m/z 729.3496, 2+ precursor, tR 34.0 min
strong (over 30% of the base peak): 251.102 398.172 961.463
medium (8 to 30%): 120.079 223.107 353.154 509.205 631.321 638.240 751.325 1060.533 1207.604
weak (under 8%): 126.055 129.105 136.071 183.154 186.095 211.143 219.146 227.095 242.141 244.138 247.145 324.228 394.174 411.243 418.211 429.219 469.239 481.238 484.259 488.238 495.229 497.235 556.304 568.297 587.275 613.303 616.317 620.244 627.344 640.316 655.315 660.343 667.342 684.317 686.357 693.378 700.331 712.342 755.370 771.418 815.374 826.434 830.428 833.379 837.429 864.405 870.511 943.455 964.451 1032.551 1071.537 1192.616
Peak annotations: y3 at 394.174 | y4 at 509.205 | y5 at 638.240 | y6 at 751.325 | y7 at 864.405 | y8 at 961.463 | y8 2+ at 481.238 | y9 at 1060.533 | y10 at 1207.604 | b2 at 251.102 | b3 at 398.172 | b4 at 497.235 | y5-H2O at 620.244 | y8-H2O at 943.455 | a2 at 223.107 | int. PL at 211.143 | int. FV at 247.145 | int. PLI at 324.228 | int. PLIED at 568.297 | F immonium at 120.079
Sequence: SYFVPLIEDSC(+57.02)K
Probability correct: 99%
Mods: carbamidomethylation on C11
Cleavages seen: 8 of 11
Observed mass: 1456.685 Da
Stretches of unproven order: S1-Y2, S10-K12

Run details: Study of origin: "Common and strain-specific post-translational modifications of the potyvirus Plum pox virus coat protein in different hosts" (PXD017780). Sample conditions: material: purified virions; extract: phosphopeptide enrichment (IMAC). Peptides were produced with trypsin as the protease. MS/MS acquired on TripleTOF 5600.